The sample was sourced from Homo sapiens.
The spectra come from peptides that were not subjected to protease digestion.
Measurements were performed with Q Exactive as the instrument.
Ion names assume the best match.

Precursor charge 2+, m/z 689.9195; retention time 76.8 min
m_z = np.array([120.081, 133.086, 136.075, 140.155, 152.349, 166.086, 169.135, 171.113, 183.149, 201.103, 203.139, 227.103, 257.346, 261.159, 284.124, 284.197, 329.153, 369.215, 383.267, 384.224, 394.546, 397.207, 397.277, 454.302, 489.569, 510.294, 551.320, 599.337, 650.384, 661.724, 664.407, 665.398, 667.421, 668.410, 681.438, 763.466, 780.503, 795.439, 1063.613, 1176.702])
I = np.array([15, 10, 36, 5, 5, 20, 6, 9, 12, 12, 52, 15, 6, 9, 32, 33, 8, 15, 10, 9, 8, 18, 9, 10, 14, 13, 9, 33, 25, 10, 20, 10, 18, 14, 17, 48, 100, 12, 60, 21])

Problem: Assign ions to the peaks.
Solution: [(203.139, "y2"), (599.337, "y6"), (171.113, "b2"), (284.197, "b3"), (397.277, "b4"), (681.438, "b7"), (780.503, "b8"), (1063.613, "b11"), (1176.702, "b12"), (664.407, "b7-NH3"), (763.466, "b8-NH3"), (227.103, "int(PE)"), (284.124, "int(PEG)"), (383.267, "int(GIIV)"), (384.224, "int(VANV)"), (397.207, "int(PEGL)"), (510.294, "int(PEGLL)")]

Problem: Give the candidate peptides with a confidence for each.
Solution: IGIIVANVPEGLLA (very high, 99%)

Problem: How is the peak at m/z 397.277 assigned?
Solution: The m/z 397.277 peak is b4, meaning the first 4 residues (IGII), charge 1+.

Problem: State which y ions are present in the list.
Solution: y2 and y6.

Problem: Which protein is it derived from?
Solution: Sodium/potassium-transporting ATPase subunit alpha-1 (ATP1A1, P05023), residues 325 to 338; number of other genes with the same peptide: 4.

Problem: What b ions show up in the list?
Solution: b2, b3, b4, b7, b8, b11 and b12.